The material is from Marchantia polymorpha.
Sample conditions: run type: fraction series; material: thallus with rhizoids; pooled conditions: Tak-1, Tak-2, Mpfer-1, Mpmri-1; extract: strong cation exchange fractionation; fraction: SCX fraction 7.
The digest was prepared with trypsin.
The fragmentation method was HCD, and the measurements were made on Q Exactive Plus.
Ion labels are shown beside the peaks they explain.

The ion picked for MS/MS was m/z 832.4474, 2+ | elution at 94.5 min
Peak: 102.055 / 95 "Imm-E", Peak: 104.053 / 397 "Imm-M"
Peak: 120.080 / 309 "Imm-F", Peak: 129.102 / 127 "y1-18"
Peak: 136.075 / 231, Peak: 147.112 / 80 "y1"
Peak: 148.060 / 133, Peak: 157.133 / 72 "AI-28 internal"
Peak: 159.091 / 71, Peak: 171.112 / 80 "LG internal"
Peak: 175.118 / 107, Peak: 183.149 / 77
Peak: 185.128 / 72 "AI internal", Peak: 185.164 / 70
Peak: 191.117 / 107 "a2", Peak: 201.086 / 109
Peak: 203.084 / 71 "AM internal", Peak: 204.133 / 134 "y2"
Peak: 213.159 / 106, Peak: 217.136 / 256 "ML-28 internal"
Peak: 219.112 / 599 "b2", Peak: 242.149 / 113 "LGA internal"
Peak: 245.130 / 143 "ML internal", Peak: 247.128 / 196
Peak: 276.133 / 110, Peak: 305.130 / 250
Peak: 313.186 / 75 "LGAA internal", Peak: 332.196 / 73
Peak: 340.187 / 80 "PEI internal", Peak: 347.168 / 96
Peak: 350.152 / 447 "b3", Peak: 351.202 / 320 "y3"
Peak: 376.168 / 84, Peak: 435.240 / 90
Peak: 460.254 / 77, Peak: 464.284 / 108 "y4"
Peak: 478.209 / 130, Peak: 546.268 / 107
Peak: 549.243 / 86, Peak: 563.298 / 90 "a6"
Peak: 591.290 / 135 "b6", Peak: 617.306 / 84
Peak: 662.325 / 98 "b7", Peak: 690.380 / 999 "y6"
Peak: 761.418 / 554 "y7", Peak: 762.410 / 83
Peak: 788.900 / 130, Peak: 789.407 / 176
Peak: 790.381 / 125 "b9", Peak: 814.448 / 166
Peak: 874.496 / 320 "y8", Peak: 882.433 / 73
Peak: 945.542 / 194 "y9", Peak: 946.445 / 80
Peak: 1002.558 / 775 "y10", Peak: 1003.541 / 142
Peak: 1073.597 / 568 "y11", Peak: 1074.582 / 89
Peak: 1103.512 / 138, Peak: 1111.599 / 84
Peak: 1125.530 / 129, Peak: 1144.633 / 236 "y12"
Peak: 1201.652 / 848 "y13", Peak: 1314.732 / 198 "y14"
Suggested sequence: FAMLGAAGAIAPEIFGK [very strong]
Calculated monoisotopic mass: 1662.8803 Da | Error: -0.1 ppm | Protein: Chlorophyll a-b binding protein, chloroplastic (AXG93_948s1250, A0A176VHT1) | Position in protein: 112-128 | Protein's organism: Marchantia polymorpha | Order taken from the database: F1-A2, P12-E13